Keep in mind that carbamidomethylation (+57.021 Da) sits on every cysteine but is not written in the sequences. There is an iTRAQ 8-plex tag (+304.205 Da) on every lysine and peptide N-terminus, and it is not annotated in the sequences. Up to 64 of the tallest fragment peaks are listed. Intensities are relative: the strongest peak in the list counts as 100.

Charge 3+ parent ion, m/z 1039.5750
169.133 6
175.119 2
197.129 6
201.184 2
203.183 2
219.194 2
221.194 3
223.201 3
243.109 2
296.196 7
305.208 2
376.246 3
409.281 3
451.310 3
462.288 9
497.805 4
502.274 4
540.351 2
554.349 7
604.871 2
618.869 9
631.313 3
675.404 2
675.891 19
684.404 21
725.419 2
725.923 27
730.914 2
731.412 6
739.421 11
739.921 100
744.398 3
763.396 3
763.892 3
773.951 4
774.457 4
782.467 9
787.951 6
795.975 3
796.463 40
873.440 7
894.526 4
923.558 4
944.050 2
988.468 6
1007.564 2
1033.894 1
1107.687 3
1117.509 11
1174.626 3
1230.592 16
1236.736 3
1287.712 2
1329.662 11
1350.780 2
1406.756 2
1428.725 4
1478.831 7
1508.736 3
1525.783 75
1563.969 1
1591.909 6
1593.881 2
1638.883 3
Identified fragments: 175.119 = y1 +R | 502.274 = y4 +NVN | 631.313 = y5 +E | 744.398 = y6 +I | 873.440 = y7 +E | 988.468 = y8 +D | 1117.509 = y9 +E | 1230.592 = y10 +I | 1329.662 = y11 +V | 1428.725 = y12 +V | 1525.783 = y13 +P | 763.396 = y13 2+ | 1638.883 = y14 +I | 376.246 = b1 +A | 462.288 = b3 2+ +KD | 497.805 = b4 2+ +A | 1107.687 = b5 +L | 554.349 = b5 2+ | 1236.736 = b6 +E | 618.869 = b6 2+ | 1350.780 = b7 +N | 675.891 = b7 2+ | 1478.831 = b8 +Q | 739.921 = b8 2+ | 1591.909 = b9 +I | 796.463 = b9 2+ | 894.526 = b11 2+ +PV | 944.050 = b12 2+ +V | 1508.736 = y13-NH3 | 730.914 = b8-H2O 2+ | 731.412 = b8-NH3 2+ | 787.951 = b9-NH3 2+ | 1033.894 = precursor-NH3 3+ | 169.133 = internal PV-CO | 197.129 = internal PV | 243.109 = internal NQ | 296.196 = internal PVV | 409.281 = internal IPVV | 763.892 = y13 2+ 13C
Best candidate: AKDALENQIPVVIEDEIENVNR, probability 99%
Modifications: only the fixed ones
Chemical formula: C121[13C]14H226N36[15N]2O45
Precursor mass error: +1.8 ppm
Bonds covered: 18 of 21
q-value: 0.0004
Protein's organism: Phaeodactylum tricornutum
Residues the ladder does not order: K2-D3, N19-N21

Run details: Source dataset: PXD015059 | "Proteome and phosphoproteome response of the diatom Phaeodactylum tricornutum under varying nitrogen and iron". The biological source of the sample is Phaeodactylum tricornutum. Experimental condition: material: cells. Digestion protease: trypsin. The spectra were recorded on LTQ Orbitrap Velos.